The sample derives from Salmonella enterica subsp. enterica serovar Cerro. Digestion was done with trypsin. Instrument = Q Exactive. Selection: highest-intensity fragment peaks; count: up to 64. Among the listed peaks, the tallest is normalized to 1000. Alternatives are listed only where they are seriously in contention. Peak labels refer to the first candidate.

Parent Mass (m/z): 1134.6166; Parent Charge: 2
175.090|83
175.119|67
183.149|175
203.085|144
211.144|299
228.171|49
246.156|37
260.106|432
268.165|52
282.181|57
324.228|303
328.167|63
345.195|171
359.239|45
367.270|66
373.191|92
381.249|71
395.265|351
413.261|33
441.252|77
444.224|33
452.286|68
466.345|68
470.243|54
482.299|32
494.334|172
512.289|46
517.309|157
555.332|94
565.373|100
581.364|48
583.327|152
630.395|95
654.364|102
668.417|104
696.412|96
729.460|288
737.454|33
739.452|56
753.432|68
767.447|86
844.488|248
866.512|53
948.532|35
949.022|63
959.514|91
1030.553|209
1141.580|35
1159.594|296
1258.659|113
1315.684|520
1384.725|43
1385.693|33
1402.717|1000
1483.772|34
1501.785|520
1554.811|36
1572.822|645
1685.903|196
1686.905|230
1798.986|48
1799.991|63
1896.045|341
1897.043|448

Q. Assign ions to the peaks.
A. 175.09: a2+, 175.12: y1+, 183.15: LP-CO internal, 203.09: b2+, 211.14: LP internal, 246.16: y2+, 260.11: b3+, 268.17: GLP internal, 324.23: LPL internal, 345.20: a4+, 359.24: y3+, 373.19: b4+, 381.25: GLPL internal, 395.27: PLLA internal, 470.24: b5+, 494.33: PLLAV internal, 517.31: y5+, 555.33: a6+, 581.36: PLLAVS internal, 583.33: b6+, 630.40: y6+, 668.42: a7+, 696.41: b7+, 729.46: y7+, 739.45: a8+, 767.45: b8+, 844.49: y8+, 866.51: b9+, 948.53: y19++, 959.51: y9+, 1030.55: y10+, 1141.58: y11-H2O+, 1159.59: y11+, 1258.66: y12+, 1315.68: y13+, 1385.69: y14-NH3+, 1402.72: y14+, 1483.77: y15-H2O+, 1501.79: y15+, 1554.81: y16-H2O+, 1572.82: y16+, 1685.90: y17+, 1686.91: y17+ 13C, 1798.99: y18+, 1799.99: y18+ 13C, 1896.05: y19+, 1897.04: y19+ 13C

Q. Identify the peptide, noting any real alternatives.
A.
  AMGLPLLAVSGVEADDVIGTLAR (prob. 99%)

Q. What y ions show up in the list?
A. y1, y2, y3, y5, y6, y7, y8, y9, y10, y11, y12, y13, y14, y15, y16, y17, y18 and y19.